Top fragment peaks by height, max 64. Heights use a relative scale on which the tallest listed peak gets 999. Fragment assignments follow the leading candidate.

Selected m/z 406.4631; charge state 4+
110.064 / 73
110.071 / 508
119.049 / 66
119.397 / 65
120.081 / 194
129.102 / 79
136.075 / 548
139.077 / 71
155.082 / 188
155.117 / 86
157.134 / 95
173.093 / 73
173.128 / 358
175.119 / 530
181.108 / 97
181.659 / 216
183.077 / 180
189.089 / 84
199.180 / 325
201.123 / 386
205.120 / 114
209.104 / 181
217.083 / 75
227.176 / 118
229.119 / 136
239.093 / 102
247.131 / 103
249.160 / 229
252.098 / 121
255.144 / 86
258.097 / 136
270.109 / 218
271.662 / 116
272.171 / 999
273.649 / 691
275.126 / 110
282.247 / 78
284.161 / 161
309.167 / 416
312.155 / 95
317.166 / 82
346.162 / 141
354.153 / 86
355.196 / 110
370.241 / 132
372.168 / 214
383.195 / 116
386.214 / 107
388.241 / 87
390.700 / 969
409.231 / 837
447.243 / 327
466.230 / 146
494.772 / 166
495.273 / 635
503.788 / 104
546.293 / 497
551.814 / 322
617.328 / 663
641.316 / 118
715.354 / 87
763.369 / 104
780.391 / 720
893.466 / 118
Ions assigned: 175.119 (y1); 272.171 (y2); 409.231 (y3); 205.120 (y3^2); 546.293 (y4); 273.649 (y4^2); 617.328 (y5); 309.167 (y5^2); 780.391 (y6); 390.700 (y6^2); 893.466 (y7); 447.243 (y7^2); 503.788 (y8^2); 255.144 (y2-NH3); 763.369 (y6-NH3); 495.273 (y8-NH3^2); 183.077 (b2-H2O); 270.109 (b3-H2O); 383.195 (b4-H2O); 173.093 (a2); 173.128 (int. SL-CO); 181.108 (int. AH-CO); 189.089 (int. TD-CO); 199.180 (int. LI-CO); 201.123 (int. SL); 209.104 (int. AH); 217.083 (int. TD); 227.176 (int. LI); 229.119 (int. DL); 247.131 (int. HH-CO); 275.126 (int. HH); 346.162 (int. AHH); 372.168 (int. YAH); 110.071 (immonium H); 136.075 (immonium Y)
Rank 1: EASLTDLIYAHHPR (prob. 99%)
Mods: none; Elemental formula: C72H111N21O22; Theoretical neutral mass: 1621.8213 Da; Precursor mass error: +1.3 ppm; Matched intensity: 77%; Bond coverage: 8 of 13; Protein: Arginine deiminase (arcA, P9WQ05); Taxon: Mycobacterium tuberculosis; Residues whose order the peaks leave open: E1-D6

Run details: Organism(s): Mycobacterium tuberculosis H37Rv. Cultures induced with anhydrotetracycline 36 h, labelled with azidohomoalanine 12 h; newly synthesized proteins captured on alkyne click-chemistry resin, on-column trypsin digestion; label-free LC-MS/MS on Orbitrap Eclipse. The sample was digested using trypsin. Mass spectrometer: Orbitrap Eclipse.